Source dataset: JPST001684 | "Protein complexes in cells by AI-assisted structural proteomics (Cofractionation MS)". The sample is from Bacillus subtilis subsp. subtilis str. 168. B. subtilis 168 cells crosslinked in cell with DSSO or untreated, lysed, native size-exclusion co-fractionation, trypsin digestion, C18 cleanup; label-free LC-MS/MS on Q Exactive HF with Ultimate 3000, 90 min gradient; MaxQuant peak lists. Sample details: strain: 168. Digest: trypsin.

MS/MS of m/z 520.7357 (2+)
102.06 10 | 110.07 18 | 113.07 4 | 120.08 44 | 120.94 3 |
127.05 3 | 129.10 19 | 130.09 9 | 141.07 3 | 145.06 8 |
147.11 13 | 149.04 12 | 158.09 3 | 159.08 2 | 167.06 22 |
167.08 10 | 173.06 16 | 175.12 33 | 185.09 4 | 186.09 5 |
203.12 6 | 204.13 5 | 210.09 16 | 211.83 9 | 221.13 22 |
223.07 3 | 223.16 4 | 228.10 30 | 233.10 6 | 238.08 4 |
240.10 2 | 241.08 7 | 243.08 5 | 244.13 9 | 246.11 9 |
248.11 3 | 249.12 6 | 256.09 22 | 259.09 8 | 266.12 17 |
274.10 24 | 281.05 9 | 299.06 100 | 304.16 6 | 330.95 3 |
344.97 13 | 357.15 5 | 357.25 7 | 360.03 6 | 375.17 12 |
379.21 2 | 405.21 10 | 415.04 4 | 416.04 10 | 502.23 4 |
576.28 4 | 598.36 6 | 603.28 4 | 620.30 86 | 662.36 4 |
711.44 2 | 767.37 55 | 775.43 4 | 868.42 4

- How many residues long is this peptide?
  It has 9 residues.

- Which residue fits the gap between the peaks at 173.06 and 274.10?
  The separation is 101.04, consistent with threonine (T) at residue mass 101.05.

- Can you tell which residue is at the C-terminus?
  R, arginine.

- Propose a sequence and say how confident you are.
  DGTFTNTER (99%)

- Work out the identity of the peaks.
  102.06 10 imm(E) | 110.07 18 ? | 113.07 4 ? | 120.08 44 imm(F) | 120.94 3 ? |
127.05 3 ? | 129.10 19 ? | 130.09 9 ? | 141.07 3 internal-GT-H2O | 145.06 8 a2 |
147.11 13 ? | 149.04 12 ? | 158.09 3 y1-NH3 | 159.08 2 internal-GT | 167.06 22 ? |
167.08 10 ? | 173.06 16 b2 | 175.12 33 y1 | 185.09 4 ? | 186.09 5 ? |
203.12 6 ? | 204.13 5 ? | 210.09 16 ? | 211.83 9 ? | 221.13 22 internal-TF-CO |
223.07 3 ? | 223.16 4 ? | 228.10 30 ? | 233.10 6 ? | 238.08 4 ? |
240.10 2 ? | 241.08 7 ? | 243.08 5 ? | 244.13 9 ? | 246.11 9 a3 |
248.11 3 ? | 249.12 6 internal-TF | 256.09 22 b3-H2O | 259.09 8 ? | 266.12 17 ? |
274.10 24 b3 | 281.05 9 ? | 299.06 100 ? | 304.16 6 y2 | 330.95 3 ? |
344.97 13 ? | 357.15 5 ? | 357.25 7 ? | 360.03 6 ? | 375.17 12 ? |
379.21 2 ? | 405.21 10 y3 | 415.04 4 ? | 416.04 10 ? | 502.23 4 y4-NH3 |
576.28 4 ? | 598.36 6 ? | 603.28 4 y5-NH3 | 620.30 86 y5 | 662.36 4 ? |
711.44 2 ? | 767.37 55 y6 | 775.43 4 ? | 868.42 4 y7

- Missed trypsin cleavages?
  None were missed.